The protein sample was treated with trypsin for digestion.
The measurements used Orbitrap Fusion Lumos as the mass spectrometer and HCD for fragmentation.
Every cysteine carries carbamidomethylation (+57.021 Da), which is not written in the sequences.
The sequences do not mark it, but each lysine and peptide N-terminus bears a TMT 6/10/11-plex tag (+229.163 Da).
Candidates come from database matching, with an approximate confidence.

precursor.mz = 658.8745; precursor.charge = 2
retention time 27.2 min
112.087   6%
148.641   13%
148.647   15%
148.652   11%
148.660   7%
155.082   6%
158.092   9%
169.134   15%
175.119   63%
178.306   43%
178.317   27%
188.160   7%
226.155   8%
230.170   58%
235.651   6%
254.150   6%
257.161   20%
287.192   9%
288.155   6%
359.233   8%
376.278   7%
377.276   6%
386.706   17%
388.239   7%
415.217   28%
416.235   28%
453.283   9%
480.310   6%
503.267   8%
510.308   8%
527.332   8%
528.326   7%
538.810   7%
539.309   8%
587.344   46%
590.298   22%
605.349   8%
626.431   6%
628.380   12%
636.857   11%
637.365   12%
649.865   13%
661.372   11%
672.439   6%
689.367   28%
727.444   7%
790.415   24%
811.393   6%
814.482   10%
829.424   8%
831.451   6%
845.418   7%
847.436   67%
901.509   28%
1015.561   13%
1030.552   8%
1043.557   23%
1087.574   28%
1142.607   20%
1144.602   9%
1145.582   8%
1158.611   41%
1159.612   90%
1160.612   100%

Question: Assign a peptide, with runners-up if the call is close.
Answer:
1) GESSVTGPVVR - 99%

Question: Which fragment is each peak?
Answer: b7+ at 847.44, y1+ at 175.12, intact tag at 230.17, b2+ at 416.24, y9+ at 901.51, b5+ at 689.37, b6+ at 790.42, b9+ at 1043.56, b4+ at 590.30, y2-NH3+ at 257.16, a9+ at 1015.56, precursor-H2O++ at 649.87, y6+ at 628.38, a5+ at 661.37, y8+ at 814.48, y4-NH3+ at 453.28, y1-NH3+ at 158.09, b1+ at 287.19, b3+ at 503.27, y5-NH3+ at 510.31, y10+ at 1030.55, b7-H2O+ at 829.42, y5+ at 527.33, a2+ at 388.24, y7+ at 727.44, imm. R-NH3 at 112.09, internal-SVT at 288.16, internal-GPV at 254.15

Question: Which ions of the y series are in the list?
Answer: y1, y5, y6, y7, y8, y9 and y10.

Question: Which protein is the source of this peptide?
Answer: Protein disulfide isomerase-like 1-1 (PDIL1-1, Q9XI01), residues 204 to 214; it is shared, with other genes numbering 3.

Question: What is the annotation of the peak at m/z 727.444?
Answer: m/z 727.444 is due to y7+, that is, the last 7 residues (VTGPVVR), charge 1+.

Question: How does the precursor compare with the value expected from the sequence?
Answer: From the calculated m/z, 658.8722, an error of +3.5 ppm follows.